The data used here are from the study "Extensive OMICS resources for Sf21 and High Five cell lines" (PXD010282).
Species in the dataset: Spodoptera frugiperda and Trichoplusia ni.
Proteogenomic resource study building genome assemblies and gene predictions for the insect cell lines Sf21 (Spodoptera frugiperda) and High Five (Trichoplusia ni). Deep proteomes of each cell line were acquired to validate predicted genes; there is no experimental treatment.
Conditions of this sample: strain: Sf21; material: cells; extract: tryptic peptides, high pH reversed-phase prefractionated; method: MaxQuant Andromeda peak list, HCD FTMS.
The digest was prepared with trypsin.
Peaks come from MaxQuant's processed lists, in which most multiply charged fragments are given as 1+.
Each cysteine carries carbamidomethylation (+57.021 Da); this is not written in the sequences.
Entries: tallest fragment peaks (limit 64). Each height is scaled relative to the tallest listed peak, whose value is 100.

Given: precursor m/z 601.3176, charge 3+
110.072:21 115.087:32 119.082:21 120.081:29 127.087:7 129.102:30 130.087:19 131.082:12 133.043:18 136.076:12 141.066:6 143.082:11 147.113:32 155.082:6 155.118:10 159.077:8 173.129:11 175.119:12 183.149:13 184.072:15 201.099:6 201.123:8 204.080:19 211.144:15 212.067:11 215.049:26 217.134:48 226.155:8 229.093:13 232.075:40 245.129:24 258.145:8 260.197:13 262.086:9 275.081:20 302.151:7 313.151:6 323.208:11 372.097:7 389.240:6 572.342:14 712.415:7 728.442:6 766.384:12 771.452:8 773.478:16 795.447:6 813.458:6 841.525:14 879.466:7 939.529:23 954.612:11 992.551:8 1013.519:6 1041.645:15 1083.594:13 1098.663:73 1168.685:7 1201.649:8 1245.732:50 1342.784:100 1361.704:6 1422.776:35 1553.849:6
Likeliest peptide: ACNNPFGSILRPSQLK 0.99
Modified residues: only the fixed ones | Mass error: +0.3 ppm | Matched intensity: 59% | Bond coverage: 11 of 15 | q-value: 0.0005 | Observed mass: 1800.931 Da | Residues the ladder does not order: A1-C2, P12-Q14
Annotation:
imm. F 120.08
y1-H2O 129.10
y1-NH3 130.09
imm. C(cam) 133.04
y1 147.11
SI-CO internal 173.13
NN-CO internal 201.10
SI internal 201.12
a2 204.08
PF-CO internal 217.13
NN internal 229.09
b2 232.08
PF internal 245.13
GSI internal 258.15
y2 260.20
CN internal 275.08
PFG internal 302.15
PSQ internal 313.15
y5 572.34
y6 728.44
y7 841.53
y8 954.61
y9 1041.65
y10 1098.66
y11 1245.73
y12 1342.78
y14-NH3 1553.85